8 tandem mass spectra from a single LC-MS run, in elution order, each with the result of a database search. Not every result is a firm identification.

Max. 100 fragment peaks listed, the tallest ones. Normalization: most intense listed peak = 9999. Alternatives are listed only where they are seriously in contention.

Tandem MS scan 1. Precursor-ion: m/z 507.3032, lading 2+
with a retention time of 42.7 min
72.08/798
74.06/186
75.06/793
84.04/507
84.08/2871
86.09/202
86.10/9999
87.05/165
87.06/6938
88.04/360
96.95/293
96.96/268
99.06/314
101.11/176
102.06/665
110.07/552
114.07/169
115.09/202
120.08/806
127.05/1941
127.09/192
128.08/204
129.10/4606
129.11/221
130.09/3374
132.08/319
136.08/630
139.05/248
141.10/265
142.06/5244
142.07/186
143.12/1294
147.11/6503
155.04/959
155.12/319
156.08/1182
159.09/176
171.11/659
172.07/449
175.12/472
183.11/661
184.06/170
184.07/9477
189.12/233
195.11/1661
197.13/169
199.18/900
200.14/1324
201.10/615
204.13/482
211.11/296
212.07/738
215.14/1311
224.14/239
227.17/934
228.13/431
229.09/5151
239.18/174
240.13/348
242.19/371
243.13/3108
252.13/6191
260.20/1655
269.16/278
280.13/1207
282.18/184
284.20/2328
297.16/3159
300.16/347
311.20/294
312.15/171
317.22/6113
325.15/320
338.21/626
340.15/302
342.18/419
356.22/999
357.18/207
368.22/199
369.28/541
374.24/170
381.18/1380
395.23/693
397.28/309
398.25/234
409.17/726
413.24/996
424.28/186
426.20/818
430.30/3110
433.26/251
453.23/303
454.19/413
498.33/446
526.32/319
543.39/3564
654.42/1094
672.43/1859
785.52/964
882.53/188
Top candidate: (cam)-GNLELLGLK (likely, 70%)
Assigned peaks: [(84.04, "imm. E-H2O"), (84.08, "imm. K-NH3"), (86.10, "imm. L/I"), (87.06, "a1"), (101.11, "imm. K"), (102.06, "imm. E"), (129.10, "y1-H2O"), (130.09, "y1-NH3"), (143.12, "internal-LG-CO"), (147.11, "y1"), (171.11, "internal-LG"), (199.18, "internal-LL-CO"), (200.14, "internal-NL-CO"), (201.10, "a2"), (212.07, "b2-NH3"), (215.14, "internal-LE-CO"), (227.17, "internal-LL"), (228.13, "internal-NL"), (229.09, "b2"), (242.19, "y2-H2O"), (243.13, "internal-LE"), (260.20, "y2"), (284.20, "internal-LLG"), (317.22, "y3"), (325.15, "b3-NH3"), (338.21, "internal-LEL-H2O"), (342.18, "b3"), (356.22, "internal-LEL"), (357.18, "internal-NLE"), (397.28, "internal-LLGL"), (413.24, "internal-ELLG"), (430.30, "y4"), (454.19, "b4-NH3"), (543.39, "y5"), (654.42, "y6-H2O"), (672.43, "y6"), (785.52, "y7"), (882.53, "y8-NH3")]

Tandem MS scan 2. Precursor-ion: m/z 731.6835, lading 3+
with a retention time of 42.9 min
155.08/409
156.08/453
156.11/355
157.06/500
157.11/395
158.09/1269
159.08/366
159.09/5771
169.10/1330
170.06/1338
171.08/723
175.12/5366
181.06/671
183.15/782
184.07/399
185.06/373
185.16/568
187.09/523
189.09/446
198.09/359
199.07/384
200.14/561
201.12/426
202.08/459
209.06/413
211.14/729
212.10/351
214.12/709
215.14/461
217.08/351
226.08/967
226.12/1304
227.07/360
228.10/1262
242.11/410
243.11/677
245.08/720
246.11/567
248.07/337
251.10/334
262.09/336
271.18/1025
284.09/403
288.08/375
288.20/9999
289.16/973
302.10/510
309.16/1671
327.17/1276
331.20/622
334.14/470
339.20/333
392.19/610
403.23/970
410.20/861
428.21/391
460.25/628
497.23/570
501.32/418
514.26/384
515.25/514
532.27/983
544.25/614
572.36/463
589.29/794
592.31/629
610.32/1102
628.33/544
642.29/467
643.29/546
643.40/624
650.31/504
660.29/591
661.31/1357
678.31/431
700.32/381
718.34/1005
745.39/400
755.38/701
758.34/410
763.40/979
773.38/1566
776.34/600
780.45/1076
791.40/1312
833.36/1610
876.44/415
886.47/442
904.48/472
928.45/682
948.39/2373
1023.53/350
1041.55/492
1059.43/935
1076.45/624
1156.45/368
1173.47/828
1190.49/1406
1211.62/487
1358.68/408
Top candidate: IPAGTTSYLVNQDDE(cam)EDLR (unlikely, 35%) / IPAGTTSYLVNQDD(cam)EEDLR (unlikely, 10%) / LPAGTTSYLVNQDD(cam)EEDLR (unlikely, 10%) / IPAGTTSYLVNQDDEE(cam)DLR (unlikely, 5%)
Assigned peaks under the best match: [(157.11, "y1-H2O"), (158.09, "y1-NH3"), (159.08, "internal-GT"), (169.10, "internal-PA"), (171.08, "internal-TS-H2O"), (175.12, "y1"), (183.15, "a2"), (189.09, "internal-TS"), (211.14, "b2"), (214.12, "internal-VN"), (217.08, "internal-ED-CO"), (226.12, "internal-PAG"), (227.07, "internal-ED-H2O"), (243.11, "internal-NQ"), (245.08, "internal-ED"), (251.10, "internal-SY"), (271.18, "y2-NH3"), (284.09, "internal-DE(cam)-H2O"), (288.20, "y2"), (302.10, "internal-DE(cam)"), (327.17, "internal-PAGT"), (339.20, "b4"), (403.23, "y3"), (428.21, "internal-PAGTT"), (514.26, "y4-H2O"), (515.25, "y4-NH3"), (532.27, "y4"), (610.32, "b7-H2O"), (628.33, "b7"), (700.32, "y5-H2O"), (718.34, "y5"), (763.40, "a8"), (773.38, "b8-H2O"), (791.40, "b8"), (833.36, "y6"), (886.47, "b9-H2O"), (904.48, "b9"), (948.39, "y7"), (1059.43, "y8-NH3"), (1076.45, "y8"), (1173.47, "y9-NH3"), (1190.49, "y9")]

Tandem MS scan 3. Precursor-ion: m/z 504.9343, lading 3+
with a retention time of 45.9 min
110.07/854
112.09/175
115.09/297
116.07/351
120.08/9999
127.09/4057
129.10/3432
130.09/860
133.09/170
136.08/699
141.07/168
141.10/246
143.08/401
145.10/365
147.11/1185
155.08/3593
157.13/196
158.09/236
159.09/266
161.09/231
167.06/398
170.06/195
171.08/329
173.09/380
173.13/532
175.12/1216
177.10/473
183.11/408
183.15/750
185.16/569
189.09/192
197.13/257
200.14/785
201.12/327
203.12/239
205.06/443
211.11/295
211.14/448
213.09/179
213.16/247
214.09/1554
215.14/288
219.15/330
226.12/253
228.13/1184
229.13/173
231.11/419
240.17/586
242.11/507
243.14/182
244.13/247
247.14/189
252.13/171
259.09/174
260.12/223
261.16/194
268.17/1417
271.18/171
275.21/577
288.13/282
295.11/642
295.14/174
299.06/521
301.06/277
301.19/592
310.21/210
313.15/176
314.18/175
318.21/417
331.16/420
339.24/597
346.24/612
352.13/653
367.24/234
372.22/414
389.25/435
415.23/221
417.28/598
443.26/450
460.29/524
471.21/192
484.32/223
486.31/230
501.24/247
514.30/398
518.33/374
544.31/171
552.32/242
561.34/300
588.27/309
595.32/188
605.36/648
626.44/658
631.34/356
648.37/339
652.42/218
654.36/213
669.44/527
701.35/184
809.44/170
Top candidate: GPLVFM(ox)GFSTAAK(carb)K (probable, 90%)
Assigned peaks: [(115.09, "internal-AA-CO"), (120.08, "imm. F"), (127.09, "a2"), (129.10, "y1-H2O"), (130.09, "y1-NH3"), (143.08, "internal-AA"), (145.10, "internal-TA-CO"), (147.11, "y1"), (155.08, "b2"), (161.09, "internal-ST-CO"), (171.08, "internal-ST-H2O"), (173.09, "internal-TA"), (183.15, "internal-PL-CO"), (185.16, "internal-LV-CO"), (189.09, "internal-ST"), (205.06, "internal-M(ox)G"), (211.14, "internal-PL"), (213.16, "internal-LV"), (219.15, "internal-VF-CO"), (226.12, "internal-TAA-H2O"), (240.17, "a3"), (243.14, "internal-AK(carb)"), (244.13, "internal-TAA"), (247.14, "internal-VF"), (268.17, "b3"), (295.11, "internal-FM(ox)"), (301.19, "y2-NH3"), (310.21, "internal-PLV"), (314.18, "internal-AAK(carb)"), (318.21, "y2"), (331.16, "internal-STAA"), (339.24, "a4"), (352.13, "internal-FM(ox)G"), (367.24, "b4"), (372.22, "y3-NH3"), (389.25, "y3"), (415.23, "internal-TAAK(carb)"), (443.26, "y4-NH3"), (460.29, "y4"), (486.31, "a5"), (514.30, "b5"), (544.31, "y5-NH3"), (561.34, "y5"), (631.34, "y6-NH3"), (648.37, "y6"), (654.36, "b7-CH4SO")]

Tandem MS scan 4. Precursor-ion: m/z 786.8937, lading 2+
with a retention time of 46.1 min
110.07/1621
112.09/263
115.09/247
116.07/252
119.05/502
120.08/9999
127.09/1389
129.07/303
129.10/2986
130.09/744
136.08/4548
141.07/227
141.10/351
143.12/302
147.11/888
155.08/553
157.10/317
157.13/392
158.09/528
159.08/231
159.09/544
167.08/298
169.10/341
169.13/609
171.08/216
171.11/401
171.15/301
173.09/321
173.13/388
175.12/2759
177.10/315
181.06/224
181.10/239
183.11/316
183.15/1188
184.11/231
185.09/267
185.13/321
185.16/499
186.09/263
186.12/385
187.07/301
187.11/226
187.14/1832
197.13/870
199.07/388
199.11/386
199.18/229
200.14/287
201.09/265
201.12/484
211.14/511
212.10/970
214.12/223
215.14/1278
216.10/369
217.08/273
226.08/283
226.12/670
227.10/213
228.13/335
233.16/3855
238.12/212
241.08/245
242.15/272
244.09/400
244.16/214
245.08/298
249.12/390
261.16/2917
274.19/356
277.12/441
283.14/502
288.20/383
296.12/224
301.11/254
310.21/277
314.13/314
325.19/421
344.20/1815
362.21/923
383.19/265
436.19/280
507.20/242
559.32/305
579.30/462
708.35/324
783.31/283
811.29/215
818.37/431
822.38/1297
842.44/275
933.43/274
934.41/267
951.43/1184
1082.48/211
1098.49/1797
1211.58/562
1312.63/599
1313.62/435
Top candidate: FLTLFENEN(-nh3)GHIR (likely, 65%) / FLTLFEN(-nh3)ENGHIR (unlikely, 5%)
Localization is not certain.
Assigned peaks under the best match: [(110.07, "imm. H"), (112.09, "imm. R-NH3"), (120.08, "imm. F"), (158.09, "y1-NH3"), (175.12, "y1"), (187.14, "internal-LT-CO"), (197.13, "internal-LT-H2O"), (215.14, "internal-LT"), (216.10, "internal-EN-CO"), (226.08, "internal-EN-H2O"), (233.16, "a2"), (244.09, "internal-EN"), (249.12, "internal-FE-CO"), (261.16, "b2"), (277.12, "internal-FE"), (288.20, "y2"), (344.20, "b3-H2O"), (362.21, "b3"), (579.30, "y5"), (708.35, "y6"), (822.38, "y7"), (933.43, "y8-H2O"), (951.43, "y8"), (1098.49, "y9"), (1211.58, "y10"), (1312.63, "y11")]

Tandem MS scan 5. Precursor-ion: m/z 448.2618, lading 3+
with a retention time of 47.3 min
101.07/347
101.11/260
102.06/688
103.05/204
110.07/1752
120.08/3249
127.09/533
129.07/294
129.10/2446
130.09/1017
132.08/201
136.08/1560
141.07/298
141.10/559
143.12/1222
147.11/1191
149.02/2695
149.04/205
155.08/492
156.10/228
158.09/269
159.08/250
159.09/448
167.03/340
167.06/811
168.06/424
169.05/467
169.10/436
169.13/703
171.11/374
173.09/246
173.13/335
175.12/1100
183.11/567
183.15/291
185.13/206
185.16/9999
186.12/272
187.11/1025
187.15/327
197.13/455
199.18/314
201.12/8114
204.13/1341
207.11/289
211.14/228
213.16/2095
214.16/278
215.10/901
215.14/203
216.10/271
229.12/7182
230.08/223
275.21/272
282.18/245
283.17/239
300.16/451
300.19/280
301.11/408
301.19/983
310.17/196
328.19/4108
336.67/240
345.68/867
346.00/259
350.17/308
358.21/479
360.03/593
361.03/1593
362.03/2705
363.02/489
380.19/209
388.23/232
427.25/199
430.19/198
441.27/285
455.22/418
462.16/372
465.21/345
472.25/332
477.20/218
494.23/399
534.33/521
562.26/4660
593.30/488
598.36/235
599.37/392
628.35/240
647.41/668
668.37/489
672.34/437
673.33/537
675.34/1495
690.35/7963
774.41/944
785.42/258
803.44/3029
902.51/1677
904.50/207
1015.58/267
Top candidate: no confident match

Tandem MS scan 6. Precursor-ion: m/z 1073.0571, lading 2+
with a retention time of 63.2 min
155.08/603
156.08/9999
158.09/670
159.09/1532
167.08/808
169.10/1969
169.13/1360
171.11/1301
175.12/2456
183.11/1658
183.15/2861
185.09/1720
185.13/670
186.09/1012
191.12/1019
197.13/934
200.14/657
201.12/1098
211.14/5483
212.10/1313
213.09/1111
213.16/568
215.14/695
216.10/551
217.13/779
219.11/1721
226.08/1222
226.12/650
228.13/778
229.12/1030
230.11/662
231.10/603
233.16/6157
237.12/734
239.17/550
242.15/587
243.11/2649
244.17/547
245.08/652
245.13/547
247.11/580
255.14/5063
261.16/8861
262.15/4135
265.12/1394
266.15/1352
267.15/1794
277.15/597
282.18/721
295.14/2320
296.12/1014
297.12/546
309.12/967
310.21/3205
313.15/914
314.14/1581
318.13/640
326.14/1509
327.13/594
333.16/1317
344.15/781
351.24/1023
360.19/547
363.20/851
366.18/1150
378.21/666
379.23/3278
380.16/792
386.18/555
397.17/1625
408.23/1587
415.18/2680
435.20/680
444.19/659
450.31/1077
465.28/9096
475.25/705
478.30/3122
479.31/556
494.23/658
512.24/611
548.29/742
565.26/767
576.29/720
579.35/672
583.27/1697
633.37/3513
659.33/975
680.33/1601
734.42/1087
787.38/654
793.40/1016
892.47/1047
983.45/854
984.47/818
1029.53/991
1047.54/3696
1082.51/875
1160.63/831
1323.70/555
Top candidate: IFFANQTYLPSETPAPLVH (confident, 99%)
Assigned peaks: [(156.08, "y1"), (233.16, "a2"), (255.14, "y2"), (261.16, "b2"), (266.15, "internal-PAP"), (282.18, "internal-APL"), (296.12, "internal-PSE-H2O"), (310.21, "internal-PLV"), (314.14, "internal-PSE"), (318.13, "internal-SET"), (326.14, "internal-NQT-H2O"), (333.16, "internal-FAN"), (344.15, "internal-NQT"), (366.18, "internal-FFA"), (379.23, "internal-PAPL"), (408.23, "b3"), (415.18, "internal-PSET"), (465.28, "y4"), (475.25, "internal-TYLP"), (478.30, "internal-PAPLV"), (512.24, "internal-PSETP"), (583.27, "internal-PSETPA"), (633.37, "y6"), (734.42, "y7"), (1029.53, "y10-H2O"), (1047.54, "y10"), (1160.63, "y11"), (1323.70, "y12")]

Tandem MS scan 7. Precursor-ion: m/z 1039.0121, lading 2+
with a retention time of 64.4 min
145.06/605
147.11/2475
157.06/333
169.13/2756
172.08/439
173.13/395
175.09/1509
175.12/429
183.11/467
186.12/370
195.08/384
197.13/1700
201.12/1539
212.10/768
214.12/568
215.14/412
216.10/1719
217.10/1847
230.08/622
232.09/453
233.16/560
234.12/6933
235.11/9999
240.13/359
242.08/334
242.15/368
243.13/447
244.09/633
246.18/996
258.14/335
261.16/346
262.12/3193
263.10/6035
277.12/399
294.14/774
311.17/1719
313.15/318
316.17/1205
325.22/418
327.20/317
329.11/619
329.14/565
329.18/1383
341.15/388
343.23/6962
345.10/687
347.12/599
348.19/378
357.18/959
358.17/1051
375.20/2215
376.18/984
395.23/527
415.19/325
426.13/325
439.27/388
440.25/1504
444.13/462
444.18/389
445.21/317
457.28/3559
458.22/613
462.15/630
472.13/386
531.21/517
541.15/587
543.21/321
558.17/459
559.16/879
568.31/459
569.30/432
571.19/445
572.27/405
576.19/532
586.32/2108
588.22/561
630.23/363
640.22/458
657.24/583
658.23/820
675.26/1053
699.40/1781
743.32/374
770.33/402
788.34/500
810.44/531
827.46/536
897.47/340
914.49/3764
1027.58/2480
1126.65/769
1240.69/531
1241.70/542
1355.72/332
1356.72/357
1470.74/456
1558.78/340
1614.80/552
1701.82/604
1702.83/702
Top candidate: N(deam)FLSGSDDNVISQIENPVK (likely, 65%) / NFLSGSDDNVISQIENPVK selected as M+1 (unlikely, 30%)
Deamidation and a 13C precursor both add about 1 Da.
Assigned peaks under the best match: [(145.06, "internal-SG"), (147.11, "y1"), (169.13, "internal-PV-CO"), (173.13, "internal-LS-CO"), (183.11, "internal-LS-H2O"), (186.12, "internal-NV-CO"), (197.13, "internal-PV"), (201.12, "internal-LS"), (212.10, "internal-NP"), (214.12, "internal-NV"), (215.14, "internal-IE-CO"), (216.10, "internal-SQ"), (230.08, "internal-DN"), (232.09, "internal-SGS"), (233.16, "internal-FL-CO"), (235.11, "a2"), (240.13, "internal-LSG-H2O"), (242.15, "internal-QI"), (243.13, "internal-IE"), (244.09, "internal-EN"), (246.18, "y2"), (258.14, "internal-LSG"), (261.16, "internal-FL"), (263.10, "b2"), (311.17, "internal-NPV"), (325.22, "y3-H2O"), (327.20, "internal-NVI"), (329.14, "internal-DNV"), (329.18, "internal-ISQ"), (341.15, "internal-ENP"), (343.23, "y3"), (345.10, "internal-DDN"), (347.12, "internal-SGSD"), (348.19, "a3"), (358.17, "b3-H2O"), (376.18, "b3"), (439.27, "y4-H2O"), (440.25, "y4-NH3"), (445.21, "b4-H2O"), (457.28, "y4"), (458.22, "internal-SQIE"), (568.31, "y5-H2O"), (569.30, "y5-NH3"), (586.32, "y5"), (699.40, "y6"), (810.44, "y7-NH3"), (827.46, "y7"), (897.47, "y8-NH3"), (914.49, "y8"), (1027.58, "y9"), (1126.65, "y10"), (1240.69, "y11"), (1241.70, "y11 13C"), (1355.72, "y12"), (1356.72, "y12 13C"), (1470.74, "y13"), (1614.80, "y15"), (1701.82, "y16"), (1702.83, "y16 13C")]

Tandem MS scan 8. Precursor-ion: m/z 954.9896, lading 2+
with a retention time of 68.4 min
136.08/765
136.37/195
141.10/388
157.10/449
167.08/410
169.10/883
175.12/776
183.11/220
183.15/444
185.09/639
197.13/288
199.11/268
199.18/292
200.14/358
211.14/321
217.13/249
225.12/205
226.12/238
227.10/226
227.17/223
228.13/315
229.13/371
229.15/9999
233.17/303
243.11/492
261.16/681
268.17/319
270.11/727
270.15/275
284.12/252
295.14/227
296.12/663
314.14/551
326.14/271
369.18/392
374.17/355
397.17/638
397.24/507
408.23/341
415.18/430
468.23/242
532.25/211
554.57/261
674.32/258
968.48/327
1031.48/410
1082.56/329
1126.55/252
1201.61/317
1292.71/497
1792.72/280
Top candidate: IFFANQTYLPSETPAPL (possible, 50%)
Assigned peaks: [(136.08, "imm. Y"), (141.10, "internal-PA-CO"), (157.10, "internal-PS-CO"), (167.08, "internal-PS-H2O"), (169.10, "internal-PA"), (185.09, "internal-PS"), (199.11, "internal-TP"), (211.14, "y2-H2O"), (229.15, "y2"), (233.17, "a2"), (243.11, "internal-NQ"), (261.16, "b2"), (270.15, "internal-TPA"), (295.14, "internal-FF"), (296.12, "internal-PSE-H2O"), (314.14, "internal-PSE"), (397.24, "y4"), (408.23, "b3"), (415.18, "internal-PSET")]

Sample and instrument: Proteins were proteolysed with trypsin. Note that fragmentation was by HCD.